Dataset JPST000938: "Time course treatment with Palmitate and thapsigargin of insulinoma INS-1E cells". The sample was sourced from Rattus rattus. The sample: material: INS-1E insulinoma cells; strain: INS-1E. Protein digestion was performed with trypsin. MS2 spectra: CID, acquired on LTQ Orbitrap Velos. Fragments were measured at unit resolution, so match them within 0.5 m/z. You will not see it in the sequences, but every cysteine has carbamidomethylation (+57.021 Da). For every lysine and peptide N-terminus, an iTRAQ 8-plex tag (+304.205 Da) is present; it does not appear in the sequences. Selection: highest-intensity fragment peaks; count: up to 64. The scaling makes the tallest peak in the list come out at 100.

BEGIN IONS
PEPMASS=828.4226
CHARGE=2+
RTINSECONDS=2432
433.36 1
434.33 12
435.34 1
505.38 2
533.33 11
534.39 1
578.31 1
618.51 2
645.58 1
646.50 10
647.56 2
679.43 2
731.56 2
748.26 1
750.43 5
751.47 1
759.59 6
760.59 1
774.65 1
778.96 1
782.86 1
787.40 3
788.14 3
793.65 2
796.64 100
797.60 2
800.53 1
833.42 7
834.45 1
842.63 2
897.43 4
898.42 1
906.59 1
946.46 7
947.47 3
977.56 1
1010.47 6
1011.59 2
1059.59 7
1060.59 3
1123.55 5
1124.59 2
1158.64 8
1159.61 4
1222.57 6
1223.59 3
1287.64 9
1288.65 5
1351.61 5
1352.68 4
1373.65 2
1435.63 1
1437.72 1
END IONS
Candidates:
- EVIIM[+15.9949]ATNCER	0.99
Elemental formula: C61[13C]7H118N19[15N]O23S2
Calculated monoisotopic mass: 1654.8325 Da
Cleavages seen: 8 of 10
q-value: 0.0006
Protein: Zinc finger protein ZPR1 (Zpr1, A6J476)
Precursor neutral mass: 1654.831 Da
Ion assignments: y4 578.31; y5 679.43; y6 750.43; y7 897.43; y8 1010.47; y9 1123.55; y10 1222.57; b1 434.33; b2 533.33; b3 646.50; b4 759.59; b5 906.59; b9 1352.68; a2 505.38; b1 iso1 435.34; b2 iso1 534.39; b3 iso1 647.56; y6 iso1 751.47; b4 iso1 760.59; y7 iso1 898.42; y8 iso1 1011.59; y9 iso1 1124.59; y10 iso1 1223.59